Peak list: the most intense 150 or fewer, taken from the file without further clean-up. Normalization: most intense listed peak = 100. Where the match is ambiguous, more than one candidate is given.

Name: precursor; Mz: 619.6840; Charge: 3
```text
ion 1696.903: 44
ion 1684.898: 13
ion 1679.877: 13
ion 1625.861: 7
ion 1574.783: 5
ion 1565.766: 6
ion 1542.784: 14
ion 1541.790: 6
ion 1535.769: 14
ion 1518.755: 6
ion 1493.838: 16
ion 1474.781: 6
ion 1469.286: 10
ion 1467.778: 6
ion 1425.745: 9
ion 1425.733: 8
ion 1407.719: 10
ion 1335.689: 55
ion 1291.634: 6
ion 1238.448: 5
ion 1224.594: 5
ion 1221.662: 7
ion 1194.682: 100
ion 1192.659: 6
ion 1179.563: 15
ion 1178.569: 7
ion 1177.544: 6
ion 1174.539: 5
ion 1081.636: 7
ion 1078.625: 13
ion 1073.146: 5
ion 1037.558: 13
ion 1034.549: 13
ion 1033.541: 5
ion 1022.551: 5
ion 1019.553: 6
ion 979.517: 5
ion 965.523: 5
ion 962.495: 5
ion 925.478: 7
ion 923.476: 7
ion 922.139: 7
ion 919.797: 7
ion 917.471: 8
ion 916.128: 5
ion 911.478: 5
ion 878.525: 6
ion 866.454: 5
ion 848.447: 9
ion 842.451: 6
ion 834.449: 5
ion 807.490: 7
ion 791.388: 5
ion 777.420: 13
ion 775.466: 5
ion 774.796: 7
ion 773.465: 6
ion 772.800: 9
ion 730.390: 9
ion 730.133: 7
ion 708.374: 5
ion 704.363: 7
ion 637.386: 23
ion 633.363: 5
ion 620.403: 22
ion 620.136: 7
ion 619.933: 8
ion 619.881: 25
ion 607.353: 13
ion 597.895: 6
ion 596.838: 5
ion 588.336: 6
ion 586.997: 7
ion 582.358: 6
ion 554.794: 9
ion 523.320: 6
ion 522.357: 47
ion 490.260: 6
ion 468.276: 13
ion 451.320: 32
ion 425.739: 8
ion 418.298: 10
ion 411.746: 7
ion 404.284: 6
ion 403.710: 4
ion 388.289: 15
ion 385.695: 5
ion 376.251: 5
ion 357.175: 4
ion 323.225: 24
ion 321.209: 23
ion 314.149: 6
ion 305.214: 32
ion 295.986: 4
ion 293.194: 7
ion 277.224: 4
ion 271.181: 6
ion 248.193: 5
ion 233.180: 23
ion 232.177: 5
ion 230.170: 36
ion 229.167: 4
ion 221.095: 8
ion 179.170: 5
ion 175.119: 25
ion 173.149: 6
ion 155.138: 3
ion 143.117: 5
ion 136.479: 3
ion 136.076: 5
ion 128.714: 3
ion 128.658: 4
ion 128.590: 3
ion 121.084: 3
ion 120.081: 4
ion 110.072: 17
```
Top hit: [+304.2071]-YRPEEAGIDAK[+304.2071]
Probability correct: 0.99
Also possible: nothing close
Modifications: a TMTpro tag on the N-terminus and a TMTpro tag on K11
Elemental formula: C70[13C]14H135N17[15N]4O25
Theoretical neutral mass: 1856.0289 Da
Bonds covered: 7 of 10
Organism: Mus musculus
Neutral mass: 1856.030 Da
Order not fixed by the main ion series: R2-E4, G7-I8
Interpreted peaks:
immonium Y 136.076
whole tag 305.214
internal-AGID 357.175
b4++ 425.739
y1 451.320
b1 468.276
b5++ 490.260
y2 522.357
b2-NH3 607.353
y3 637.386
y5 807.490
y6 878.525
b5-NH3 962.495
b5 979.517
b6-NH3 1033.541
b9 1335.689

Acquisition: The sample comes from Mus musculus. Recorded for this sample: strain: C57BL/6J; genotype: wild type; mixed in run: ages 6, 15, 24 and 30 months. Protease used: trypsin. The experiment used Orbitrap Fusion Lumos as its mass spectrometer.